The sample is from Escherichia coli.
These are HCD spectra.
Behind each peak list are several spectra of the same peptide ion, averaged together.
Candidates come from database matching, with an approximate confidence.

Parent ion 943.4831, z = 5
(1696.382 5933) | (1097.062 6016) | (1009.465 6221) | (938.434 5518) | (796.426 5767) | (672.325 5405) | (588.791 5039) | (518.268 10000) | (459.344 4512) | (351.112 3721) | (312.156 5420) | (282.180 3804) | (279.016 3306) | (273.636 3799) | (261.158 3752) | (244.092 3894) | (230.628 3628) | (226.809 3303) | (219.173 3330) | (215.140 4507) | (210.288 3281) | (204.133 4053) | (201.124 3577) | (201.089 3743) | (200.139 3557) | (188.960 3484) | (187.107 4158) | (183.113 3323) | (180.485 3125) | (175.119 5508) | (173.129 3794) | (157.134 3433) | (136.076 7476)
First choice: LDAQGRPIPLIAETGGMNAMIVDSSALTEQVVVDVLASAFDSAGQR
Conf.: 60%
Runners-up: something unlisted, 40%
Peak assignments:
(1696.382 5933) (?) | (1097.062 6016) (?) | (1009.465 6221) (y10) | (938.434 5518) (y9) | (796.426 5767) (?) | (672.325 5405) (?) | (588.791 5039) (?) | (518.268 10000) (y5) | (459.344 4512) (?) | (351.112 3721) (?) | (312.156 5420) (b6-H2O^2) | (282.180 3804) (?) | (279.016 3306) (?) | (273.636 3799) (?) | (261.158 3752) (?) | (244.092 3894) (?) | (230.628 3628) (?) | (226.809 3303) (?) | (219.173 3330) (?) | (215.140 4507) (?) | (210.288 3281) (?) | (204.133 4053) (?) | (201.124 3577) (a2) | (201.089 3743) (?) | (200.139 3557) (?) | (188.960 3484) (?) | (187.107 4158) (?) | (183.113 3323) (?) | (180.485 3125) (?) | (175.119 5508) (y1) | (173.129 3794) (?) | (157.134 3433) (?) | (136.076 7476) (?)